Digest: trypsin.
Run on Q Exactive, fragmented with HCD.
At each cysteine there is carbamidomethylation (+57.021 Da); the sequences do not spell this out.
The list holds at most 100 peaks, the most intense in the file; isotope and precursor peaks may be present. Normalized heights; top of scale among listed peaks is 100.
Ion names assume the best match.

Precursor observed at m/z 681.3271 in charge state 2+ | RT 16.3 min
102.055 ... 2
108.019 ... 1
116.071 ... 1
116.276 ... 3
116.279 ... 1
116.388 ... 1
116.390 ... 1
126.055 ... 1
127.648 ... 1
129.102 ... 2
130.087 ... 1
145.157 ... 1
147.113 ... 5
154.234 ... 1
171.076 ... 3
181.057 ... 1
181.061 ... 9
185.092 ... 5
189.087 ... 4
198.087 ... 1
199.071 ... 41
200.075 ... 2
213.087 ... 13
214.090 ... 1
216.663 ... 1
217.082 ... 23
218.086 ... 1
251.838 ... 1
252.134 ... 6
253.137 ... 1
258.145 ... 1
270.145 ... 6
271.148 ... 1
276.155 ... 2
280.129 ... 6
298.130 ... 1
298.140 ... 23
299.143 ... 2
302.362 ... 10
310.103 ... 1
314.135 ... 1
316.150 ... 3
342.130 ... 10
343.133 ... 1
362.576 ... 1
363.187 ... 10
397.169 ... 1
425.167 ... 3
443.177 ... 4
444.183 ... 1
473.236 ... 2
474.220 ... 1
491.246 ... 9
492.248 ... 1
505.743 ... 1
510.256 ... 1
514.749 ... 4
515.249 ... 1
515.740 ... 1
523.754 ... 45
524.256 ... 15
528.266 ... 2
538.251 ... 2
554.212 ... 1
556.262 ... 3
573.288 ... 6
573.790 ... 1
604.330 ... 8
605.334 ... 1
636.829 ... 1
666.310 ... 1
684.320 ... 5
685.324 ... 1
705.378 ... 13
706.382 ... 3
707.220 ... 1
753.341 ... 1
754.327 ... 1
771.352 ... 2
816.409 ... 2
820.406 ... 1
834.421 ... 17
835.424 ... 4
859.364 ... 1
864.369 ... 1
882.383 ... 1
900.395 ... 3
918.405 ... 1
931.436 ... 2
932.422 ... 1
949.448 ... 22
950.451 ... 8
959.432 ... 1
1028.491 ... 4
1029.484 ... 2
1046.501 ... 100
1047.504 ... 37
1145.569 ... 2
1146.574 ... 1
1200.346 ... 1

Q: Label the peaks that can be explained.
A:
- y1, 147.113
- y2, 276.155
- y3, 363.187
- y4, 491.246
- y5, 604.330
- y6, 705.378
- y7, 834.421
- y8, 949.448
- y9, 1046.501
- y9 2+, 523.754
- y10, 1145.569
- y10 2+, 573.288
- b2, 217.082
- b3, 316.150
- y1-H2O, 129.102
- y1-NH3, 130.087
- y2-H2O, 258.145
- y4-H2O, 473.236
- y4-NH3, 474.220
- y7-H2O, 816.409
- y8-H2O, 931.436
- y8-NH3, 932.422
- y9-H2O, 1028.491
- y9-H2O 2+, 514.749
- b2-H2O, 199.071
- b3-H2O, 298.140
- a1, 102.055
- a2, 189.087
- internal-PD-CO, 185.092
- internal-PD, 213.087
- internal-PDE, 342.130
- internal-PDET, 443.177
- internal-PDETL, 556.262
- internal-PDETLQ, 684.320
- b2-H2O iso1, 200.075
- internal-PD iso1, 214.090
- b2 iso1, 218.086
- b3-H2O iso1, 299.143
- internal-PDE iso1, 343.133
- internal-PDET iso1, 444.183
- y4 iso1, 492.248
- y9-H2O 2+ iso1, 515.249
- y9 2+ iso1, 524.256
- y10 2+ iso1, 573.790
- y5 iso1, 605.334
- internal-PDETLQ iso1, 685.324
- y6 iso1, 706.382
- y7 iso1, 835.424
- y8 iso1, 950.451
- y9 iso1, 1047.504
- y10 iso1, 1146.574

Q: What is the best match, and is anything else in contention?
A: ESVPDETLQSEK
Assignment confidence: confident, 99%

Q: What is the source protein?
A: C-type cytochrome (O6C86_05730, A0AAP3HCW3), residues 28 to 39 (other genes whose proteins hold it: 2).

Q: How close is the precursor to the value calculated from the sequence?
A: The calculated m/z equals 681.3252; accordingly, the error equals +2.8 ppm.

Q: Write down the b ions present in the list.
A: b2 and b3.

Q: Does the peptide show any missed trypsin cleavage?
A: Zero.